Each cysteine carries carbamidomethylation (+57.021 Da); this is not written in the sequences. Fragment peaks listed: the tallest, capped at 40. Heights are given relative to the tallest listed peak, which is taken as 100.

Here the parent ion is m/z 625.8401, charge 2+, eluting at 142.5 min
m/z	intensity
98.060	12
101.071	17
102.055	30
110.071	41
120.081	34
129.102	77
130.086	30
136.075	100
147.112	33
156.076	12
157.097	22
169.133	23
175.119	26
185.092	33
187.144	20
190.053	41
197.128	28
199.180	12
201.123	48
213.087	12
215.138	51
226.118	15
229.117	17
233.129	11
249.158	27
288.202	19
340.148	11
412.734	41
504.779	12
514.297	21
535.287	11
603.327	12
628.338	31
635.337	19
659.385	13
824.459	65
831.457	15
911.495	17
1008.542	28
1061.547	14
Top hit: ELPSPVNPELR (prob. 99%)
PTMs: none; Elemental formula: C55H91N15O18; Theoretical neutral mass: 1249.6667 Da; Share of listed intensity explained: 31%; Source protein: E3 ubiquitin-protein ligase UBR4 isoform X1 (ubr4, A0AC58IL79); Protein's organism: Danio rerio
Fragment annotation: 824.459 is y(7) | 215.138 is a(2) | 412.734 is y(7) 2+ | 628.338 is y(5) | 102.055 is a(1) | 1008.542 is y(9) | 175.119 is y(1) | 514.297 is y(4) | 288.202 is y(2) | 911.495 is y(8) | 504.779 is y(9) 2+

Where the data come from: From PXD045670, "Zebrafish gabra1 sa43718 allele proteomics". Species sampled: Danio rerio. The sample: material: whole brain homogenate. The digesting enzyme was trypsin. The peptides were measured on Q Exactive.